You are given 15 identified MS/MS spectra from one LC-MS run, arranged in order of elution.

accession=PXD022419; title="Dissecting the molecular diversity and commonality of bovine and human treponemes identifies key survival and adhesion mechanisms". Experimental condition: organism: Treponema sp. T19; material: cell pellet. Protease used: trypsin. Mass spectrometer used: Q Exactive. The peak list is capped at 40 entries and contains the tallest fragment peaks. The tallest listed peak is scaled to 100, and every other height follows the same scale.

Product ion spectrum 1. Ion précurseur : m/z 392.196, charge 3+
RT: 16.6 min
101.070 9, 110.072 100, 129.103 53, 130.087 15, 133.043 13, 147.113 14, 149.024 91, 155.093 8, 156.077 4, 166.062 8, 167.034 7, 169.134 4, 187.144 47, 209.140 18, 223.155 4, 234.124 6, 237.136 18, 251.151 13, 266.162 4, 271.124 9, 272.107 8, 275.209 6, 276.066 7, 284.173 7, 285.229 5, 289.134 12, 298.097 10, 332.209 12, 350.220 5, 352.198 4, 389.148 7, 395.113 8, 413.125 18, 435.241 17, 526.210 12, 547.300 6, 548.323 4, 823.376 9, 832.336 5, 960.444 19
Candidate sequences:
1. TLHC(+57.02)DIC(+57.02)KK, almost certain
Interpreted peaks: 110.072 [Imm-H]; 129.103 [y1-H2O]; 130.087 [y1-NH3]; 133.043 [Imm-C(cam)]; 147.113 [y1]; 187.144 [a2]; 275.209 [y2]; 352.198 [b3]; 389.148 [internal C(+57.02)DI]; 413.125 [internal HC(+57.02)D]; 435.241 [y3]; 526.210 [internal LHC(+57.02)D]; 548.323 [y4]; 823.376 [y6]; 960.444 [y7]

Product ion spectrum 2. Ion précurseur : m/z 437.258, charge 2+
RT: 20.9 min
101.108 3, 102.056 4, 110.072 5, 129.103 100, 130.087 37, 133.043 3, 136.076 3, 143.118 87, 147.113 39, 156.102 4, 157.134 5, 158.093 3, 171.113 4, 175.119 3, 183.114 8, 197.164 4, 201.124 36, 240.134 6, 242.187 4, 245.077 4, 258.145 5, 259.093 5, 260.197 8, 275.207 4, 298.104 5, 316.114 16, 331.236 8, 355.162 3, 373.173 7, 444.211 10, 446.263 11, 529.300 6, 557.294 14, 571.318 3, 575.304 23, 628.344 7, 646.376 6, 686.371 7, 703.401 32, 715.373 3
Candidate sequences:
1. GIKEDALK, almost certain
Interpreted peaks: 101.108 [Imm-K]; 102.056 [Imm-E]; 129.103 [y1-H2O]; 130.087 [y1-NH3]; 143.118 [a2]; 147.113 [y1]; 171.113 [b2]; 240.134 [internal KE-H2O]; 242.187 [y2-H2O]; 245.077 [internal ED]; 258.145 [internal KE]; 260.197 [y2]; 298.104 [internal EDA-H2O]; 316.114 [internal EDA]; 331.236 [y3]; 355.162 [internal KED-H2O]; 373.173 [internal KED]; 444.211 [internal KEDA]; 446.263 [y4]; 557.294 [y5-H2O]; 575.304 [y5]; 686.371 [y6-NH3]; 703.401 [y6]

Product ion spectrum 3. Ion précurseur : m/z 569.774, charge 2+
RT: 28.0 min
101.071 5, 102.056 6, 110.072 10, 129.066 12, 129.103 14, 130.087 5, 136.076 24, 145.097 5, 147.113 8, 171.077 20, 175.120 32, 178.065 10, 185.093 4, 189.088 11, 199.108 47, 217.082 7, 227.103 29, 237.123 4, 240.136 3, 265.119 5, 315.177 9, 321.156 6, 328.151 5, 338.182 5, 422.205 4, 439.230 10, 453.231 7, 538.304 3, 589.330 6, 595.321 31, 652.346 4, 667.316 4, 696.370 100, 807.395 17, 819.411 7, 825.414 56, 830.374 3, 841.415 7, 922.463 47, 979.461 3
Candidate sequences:
1. TDPETGVTYR, almost certain
Interpreted peaks: 102.056 [Imm-E]; 136.076 [Imm-Y]; 175.120 [y1]; 189.088 [a2]; 199.108 [internal PE-CO]; 217.082 [b2]; 227.103 [internal PE]; 237.123 [internal TY-CO]; 265.119 [internal TY]; 321.156 [y2-NH3]; 328.151 [internal PET]; 338.182 [y2]; 422.205 [y3-NH3]; 439.230 [y3]; 453.231 [y8-NH3++]; 538.304 [y4]; 595.321 [y5]; 696.370 [y6]; 807.395 [y7-H2O]; 825.414 [y7]; 922.463 [y8]

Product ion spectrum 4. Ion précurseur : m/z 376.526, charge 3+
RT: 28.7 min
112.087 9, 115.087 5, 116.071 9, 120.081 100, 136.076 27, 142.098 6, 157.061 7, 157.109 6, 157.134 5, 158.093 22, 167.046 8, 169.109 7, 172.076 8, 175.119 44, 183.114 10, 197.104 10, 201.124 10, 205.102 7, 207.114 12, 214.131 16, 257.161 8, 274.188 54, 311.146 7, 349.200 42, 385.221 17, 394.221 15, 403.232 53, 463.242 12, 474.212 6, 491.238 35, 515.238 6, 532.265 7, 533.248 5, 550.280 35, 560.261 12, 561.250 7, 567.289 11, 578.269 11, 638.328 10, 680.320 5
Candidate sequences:
1. RGYNSFEVR, almost certain
Interpreted peaks: 112.087 [Imm-R-NH3]; 120.081 [Imm-F]; 136.076 [Imm-Y]; 157.109 [y1-H2O]; 158.093 [y1-NH3]; 175.119 [y1]; 197.104 [b2-NH3]; 214.131 [b2]; 257.161 [y2-NH3]; 274.188 [y2]; 349.200 [a3]; 385.221 [y3-H2O]; 403.232 [y3]; 463.242 [a4]; 474.212 [b4-NH3]; 491.238 [b4]; 560.261 [b5-H2O]; 578.269 [b5]

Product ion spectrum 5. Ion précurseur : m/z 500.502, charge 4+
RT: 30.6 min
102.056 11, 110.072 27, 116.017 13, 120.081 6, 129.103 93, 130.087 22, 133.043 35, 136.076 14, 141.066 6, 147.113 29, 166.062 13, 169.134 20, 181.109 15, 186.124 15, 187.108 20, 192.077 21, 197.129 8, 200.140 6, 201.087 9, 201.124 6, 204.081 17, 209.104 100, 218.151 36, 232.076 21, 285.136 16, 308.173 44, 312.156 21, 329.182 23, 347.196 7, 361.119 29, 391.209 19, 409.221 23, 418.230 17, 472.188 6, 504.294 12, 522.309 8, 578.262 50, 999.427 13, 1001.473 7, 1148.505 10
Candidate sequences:
1. AHVTLSGGKPVDC(+57.02)VC(+57.02)AEAK, almost certain
Interpreted peaks: 102.056 [Imm-E]; 110.072 [Imm-H]; 129.103 [y1-H2O]; 130.087 [y1-NH3]; 133.043 [Imm-C(cam)]; 147.113 [y1]; 169.134 [internal PV-CO]; 181.109 [a2]; 186.124 [internal GK]; 197.129 [internal PV]; 200.140 [y2-H2O]; 201.087 [internal AE]; 201.124 [y2-NH3]; 204.081 [internal C(+57.02)A-CO]; 209.104 [b2]; 218.151 [y2]; 232.076 [internal C(+57.02)A]; 308.173 [b3]; 312.156 [internal PVD]; 329.182 [y3-H2O]; 347.196 [y3]; 361.119 [internal C(+57.02)AE]; 391.209 [b4-H2O]; 409.221 [b4]; 418.230 [y4]; 472.188 [internal PVDC(+57.02)]; 504.294 [b5-H2O]; 522.309 [b5]; 578.262 [y5]; 1148.505 [y10]

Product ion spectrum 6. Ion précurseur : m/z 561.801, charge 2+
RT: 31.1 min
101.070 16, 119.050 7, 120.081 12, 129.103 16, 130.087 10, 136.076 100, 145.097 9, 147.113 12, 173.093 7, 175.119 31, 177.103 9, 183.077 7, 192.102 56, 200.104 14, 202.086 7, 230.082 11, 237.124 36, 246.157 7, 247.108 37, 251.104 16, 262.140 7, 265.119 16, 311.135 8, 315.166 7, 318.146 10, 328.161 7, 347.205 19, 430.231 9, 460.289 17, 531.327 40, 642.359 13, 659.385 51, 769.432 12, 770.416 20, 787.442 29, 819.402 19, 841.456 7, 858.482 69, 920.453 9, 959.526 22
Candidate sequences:
1. YTAQQALTAR, almost certain
Interpreted peaks: 101.070 [Imm-Q]; 136.076 [Imm-Y]; 145.097 [internal TA-CO]; 173.093 [internal TA]; 175.119 [y1]; 200.104 [internal AQ]; 237.124 [a2]; 246.157 [y2]; 247.108 [b2-H2O]; 265.119 [b2]; 318.146 [b3-H2O]; 328.161 [internal AQQ]; 347.205 [y3]; 460.289 [y4]; 531.327 [y5]; 642.359 [y6-NH3]; 659.385 [y6]; 769.432 [y7-H2O]; 770.416 [y7-NH3]; 787.442 [y7]; 841.456 [y8-NH3]; 858.482 [y8]; 959.526 [y9]

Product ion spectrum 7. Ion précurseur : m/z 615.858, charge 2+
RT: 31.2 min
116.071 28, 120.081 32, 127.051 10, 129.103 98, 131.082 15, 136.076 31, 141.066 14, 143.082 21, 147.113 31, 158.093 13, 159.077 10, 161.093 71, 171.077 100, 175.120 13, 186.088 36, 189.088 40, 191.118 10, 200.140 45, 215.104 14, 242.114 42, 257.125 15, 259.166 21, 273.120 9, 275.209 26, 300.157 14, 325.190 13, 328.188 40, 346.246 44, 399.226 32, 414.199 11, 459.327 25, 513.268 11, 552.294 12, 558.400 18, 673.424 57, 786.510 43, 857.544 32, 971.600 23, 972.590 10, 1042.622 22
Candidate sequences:
1. TSANAIDVIAKK, almost certain
Interpreted peaks: 129.103 [y1-H2O]; 131.082 [internal SA-CO]; 141.066 [internal SA-H2O]; 147.113 [y1]; 158.093 [internal AN-CO]; 159.077 [internal SA]; 161.093 [a2]; 171.077 [b2-H2O]; 186.088 [internal AN]; 189.088 [b2]; 200.140 [internal AK]; 215.104 [internal DV]; 242.114 [b3-H2O]; 257.125 [internal ANA]; 273.120 [internal SAN]; 275.209 [y2]; 300.157 [internal AID]; 328.188 [internal IDV]; 346.246 [y3]; 399.226 [internal AIDV]; 414.199 [internal NAID]; 459.327 [y4]; 558.400 [y5]; 673.424 [y6]; 786.510 [y7]; 857.544 [y8]; 971.600 [y9]; 1042.622 [y10]

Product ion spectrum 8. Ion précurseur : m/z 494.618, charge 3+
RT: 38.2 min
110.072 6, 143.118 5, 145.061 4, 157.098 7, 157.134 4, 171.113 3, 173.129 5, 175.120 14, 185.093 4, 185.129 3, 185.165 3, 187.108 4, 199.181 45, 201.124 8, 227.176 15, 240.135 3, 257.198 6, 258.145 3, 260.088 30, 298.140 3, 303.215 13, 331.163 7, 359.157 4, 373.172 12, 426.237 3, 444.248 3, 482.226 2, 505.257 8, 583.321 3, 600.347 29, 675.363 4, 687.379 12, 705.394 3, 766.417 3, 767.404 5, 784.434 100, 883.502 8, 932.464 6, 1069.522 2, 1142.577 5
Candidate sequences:
1. IILSGDVPSPAEKR, almost certain
Interpreted peaks: 145.061 [internal SG]; 157.098 [internal PS-CO]; 173.129 [internal LS-CO]; 175.120 [y1]; 185.093 [internal PS]; 199.181 [a2]; 201.124 [internal LS]; 227.176 [b2]; 240.135 [internal EK-H2O]; 258.145 [internal EK]; 260.088 [internal SGD]; 298.140 [internal PAE]; 303.215 [y2]; 359.157 [internal SGDV]; 373.172 [internal LSGD]; 426.237 [internal PAEK]; 482.226 [internal PSPAE]; 583.321 [y5-NH3]; 600.347 [y5]; 687.379 [y6]; 766.417 [y7-H2O]; 767.404 [y7-NH3]; 784.434 [y7]; 883.502 [y8]; 1142.577 [y11]
Likely interfering peptide: VAIEHGAEGIGLC(+57.02)R (3+), giving 171.113 [b2]; 505.257 [y4]; 675.363 [y6]; 932.464 [y9]; 1069.522 [y10]

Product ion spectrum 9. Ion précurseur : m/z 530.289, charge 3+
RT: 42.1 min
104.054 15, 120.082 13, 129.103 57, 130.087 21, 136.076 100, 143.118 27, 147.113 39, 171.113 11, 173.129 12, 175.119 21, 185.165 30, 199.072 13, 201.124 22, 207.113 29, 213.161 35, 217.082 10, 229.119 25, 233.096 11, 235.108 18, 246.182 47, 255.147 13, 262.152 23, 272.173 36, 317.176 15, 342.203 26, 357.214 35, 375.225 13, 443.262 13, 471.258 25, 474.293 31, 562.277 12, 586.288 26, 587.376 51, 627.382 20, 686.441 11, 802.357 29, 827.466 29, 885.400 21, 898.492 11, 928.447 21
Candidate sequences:
1. KGDAVDTDTVLVEVK, almost certain
Interpreted peaks: 129.103 [y1-H2O]; 130.087 [y1-NH3]; 147.113 [y1]; 246.182 [y2]; 342.203 [internal LVE]; 357.214 [y3-H2O]; 375.225 [y3]; 443.262 [a5]; 471.258 [b5]; 474.293 [y4]; 586.288 [b6]; 587.376 [y5]; 686.441 [y6]; 802.357 [b8]; 885.400 [b9-H2O]

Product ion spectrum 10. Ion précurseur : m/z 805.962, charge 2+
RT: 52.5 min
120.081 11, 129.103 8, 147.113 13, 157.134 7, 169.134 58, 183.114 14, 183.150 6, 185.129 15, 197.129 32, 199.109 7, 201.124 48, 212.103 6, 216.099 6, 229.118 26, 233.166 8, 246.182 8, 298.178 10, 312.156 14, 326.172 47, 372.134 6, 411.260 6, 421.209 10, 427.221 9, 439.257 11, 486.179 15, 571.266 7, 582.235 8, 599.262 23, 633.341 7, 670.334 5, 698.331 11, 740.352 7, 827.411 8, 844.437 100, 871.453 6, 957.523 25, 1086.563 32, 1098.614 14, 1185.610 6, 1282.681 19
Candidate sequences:
1. IAINTPIQGSAADIVK, highly likely
Interpreted peaks: 129.103 [y1-H2O]; 147.113 [y1]; 157.134 [a2]; 185.129 [b2]; 246.182 [y2]; 871.453 [y9-NH3]; 1098.614 [y11]

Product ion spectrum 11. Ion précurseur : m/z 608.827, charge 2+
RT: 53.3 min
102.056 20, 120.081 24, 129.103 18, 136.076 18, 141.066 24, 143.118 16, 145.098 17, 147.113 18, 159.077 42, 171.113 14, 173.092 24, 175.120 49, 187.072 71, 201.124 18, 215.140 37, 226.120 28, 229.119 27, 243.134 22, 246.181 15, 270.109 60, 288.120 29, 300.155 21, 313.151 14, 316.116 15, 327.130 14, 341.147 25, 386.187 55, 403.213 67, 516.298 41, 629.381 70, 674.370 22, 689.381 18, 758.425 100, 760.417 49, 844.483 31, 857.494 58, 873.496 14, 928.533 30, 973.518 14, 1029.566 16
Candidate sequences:
1. GSVEGLADEIVK, highly likely
Interpreted peaks: 102.056 [Imm-E]; 129.103 [y1-H2O]; 147.113 [y1]; 226.120 [b3-H2O]; 246.181 [y2]; 674.370 [y6]; 844.483 [y8]; 973.518 [y9]
Likely interfering peptide: GETAVELLPMR (2+), giving 175.120 [y1]; 187.072 [b2]; 288.120 [b3]; 403.213 [y3]; 516.298 [y4]; 629.381 [y5]; 758.425 [y6]; 857.494 [y7]; 928.533 [y8]

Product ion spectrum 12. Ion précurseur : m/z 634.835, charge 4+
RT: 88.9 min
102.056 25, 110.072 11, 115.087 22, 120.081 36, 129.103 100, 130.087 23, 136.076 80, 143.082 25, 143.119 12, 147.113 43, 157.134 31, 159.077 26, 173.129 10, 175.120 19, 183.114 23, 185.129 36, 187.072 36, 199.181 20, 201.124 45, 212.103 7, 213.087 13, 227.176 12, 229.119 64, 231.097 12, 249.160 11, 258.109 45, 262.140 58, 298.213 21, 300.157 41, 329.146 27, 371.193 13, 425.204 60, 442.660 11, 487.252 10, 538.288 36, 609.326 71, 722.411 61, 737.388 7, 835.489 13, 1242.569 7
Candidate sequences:
1. LDAAADIKEKDTAETEIIALYDK, highly likely
Interpreted peaks: 102.056 [Imm-E]; 115.087 [internal AA-CO]; 129.103 [y1-H2O]; 130.087 [y1-NH3]; 136.076 [Imm-Y]; 143.082 [internal AA]; 147.113 [y1]; 157.134 [internal IA-CO]; 159.077 [internal DA-CO]; 185.129 [internal IA]; 187.072 [internal DA]; 199.181 [internal II-CO]; 201.124 [a2]; 213.087 [internal ET-H2O]; 227.176 [internal II]; 229.119 [b2]; 231.097 [internal ET]; 258.109 [internal DAA]; 262.140 [y2]; 298.213 [internal IIA]; 300.157 [b3]; 329.146 [internal DAAA]; 371.193 [b4]; 425.204 [y3]; 538.288 [y4]; 609.326 [y5]; 722.411 [y6]; 835.489 [y7]

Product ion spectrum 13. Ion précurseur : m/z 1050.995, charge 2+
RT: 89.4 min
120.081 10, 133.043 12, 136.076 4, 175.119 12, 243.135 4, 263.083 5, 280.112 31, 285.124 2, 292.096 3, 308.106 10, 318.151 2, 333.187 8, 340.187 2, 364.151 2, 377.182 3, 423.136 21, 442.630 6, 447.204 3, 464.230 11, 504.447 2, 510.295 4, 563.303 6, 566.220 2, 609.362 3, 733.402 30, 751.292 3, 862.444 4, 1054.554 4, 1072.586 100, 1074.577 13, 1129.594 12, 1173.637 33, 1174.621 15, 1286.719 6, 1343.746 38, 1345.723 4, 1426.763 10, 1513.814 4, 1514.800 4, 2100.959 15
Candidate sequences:
1. C(+57.02)FDTSM(+15.99)GLTPLEGLVMGTR, almost certain
Interpreted peaks: 120.081 [Imm-F]; 133.043 [a1]; 175.119 [y1]; 243.135 [internal LE]; 280.112 [a2]; 292.096 [internal SM(+15.99)G]; 308.106 [b2]; 318.151 [internal M(+15.99)GL]; 333.187 [y3]; 340.187 [internal PLE]; 364.151 [internal FDT]; 423.136 [b3]; 447.204 [y4-NH3]; 464.230 [y4]; 510.295 [internal PLEGL]; 563.303 [y5]; 609.362 [internal PLEGLV]; 733.402 [y7]; 862.444 [y8]; 1054.554 [y10-H2O]; 1072.586 [y10]; 1173.637 [y11]; 1286.719 [y12]; 1343.746 [y13]; 1513.814 [y15-CH4SO]

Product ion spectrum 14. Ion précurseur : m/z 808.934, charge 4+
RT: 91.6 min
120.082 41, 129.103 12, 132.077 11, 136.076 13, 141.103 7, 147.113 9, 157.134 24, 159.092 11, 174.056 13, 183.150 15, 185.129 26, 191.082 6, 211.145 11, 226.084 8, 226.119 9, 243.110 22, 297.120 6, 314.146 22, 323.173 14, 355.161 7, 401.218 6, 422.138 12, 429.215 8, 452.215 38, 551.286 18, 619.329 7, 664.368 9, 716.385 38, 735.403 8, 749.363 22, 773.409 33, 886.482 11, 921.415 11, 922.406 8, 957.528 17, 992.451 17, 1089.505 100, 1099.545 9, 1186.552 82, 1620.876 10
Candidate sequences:
1. ALVTEPLKEIC(+57.02)ESAAPPQEVIAIGPPIMMK, highly likely
Interpreted peaks: 129.103 [y1-H2O]; 147.113 [y1]; 157.134 [a2]; 185.129 [b2]; 323.173 [internal PPQ]; 355.161 [internal PQE]; 452.215 [internal PPQE]; 551.286 [internal PPQEV]; 619.329 [y5]; 664.368 [internal PPQEVI]; 716.385 [y6]; 773.409 [y7]; 886.482 [y8]; 957.528 [y9]; 1620.876 [y15]

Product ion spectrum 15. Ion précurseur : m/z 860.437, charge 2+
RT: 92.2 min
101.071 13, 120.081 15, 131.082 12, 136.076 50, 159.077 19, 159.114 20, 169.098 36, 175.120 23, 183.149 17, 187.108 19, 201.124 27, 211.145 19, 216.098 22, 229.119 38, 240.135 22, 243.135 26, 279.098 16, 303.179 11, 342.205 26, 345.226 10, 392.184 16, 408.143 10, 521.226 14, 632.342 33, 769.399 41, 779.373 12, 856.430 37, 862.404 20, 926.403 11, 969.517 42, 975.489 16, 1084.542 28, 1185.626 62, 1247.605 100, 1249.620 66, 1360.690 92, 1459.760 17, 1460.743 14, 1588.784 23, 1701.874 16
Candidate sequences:
1. IDIEPLLM(+15.99)EAFEQR, almost certain
Interpreted peaks: 101.071 [Imm-Q]; 120.081 [Imm-F]; 175.120 [y1]; 201.124 [a2]; 229.119 [b2]; 303.179 [y2]; 342.205 [b3]; 779.373 [y6]; 862.404 [y7-CH4SO]; 926.403 [y7]; 975.489 [y8-CH4SO]; 1185.626 [y10-CH4SO]; 1249.620 [y10]; 1588.784 [y13-H2O]
Likely interfering peptide: VSASQEDYLEVIYDLSHGTEAVR (3+), giving 187.108 [b2]; 345.226 [y3]; 632.342 [y6]; 769.399 [y7]; 856.430 [y8]; 969.517 [y9]; 1084.542 [y10]; 1247.605 [y11]; 1360.690 [y12]; 1459.760 [y13]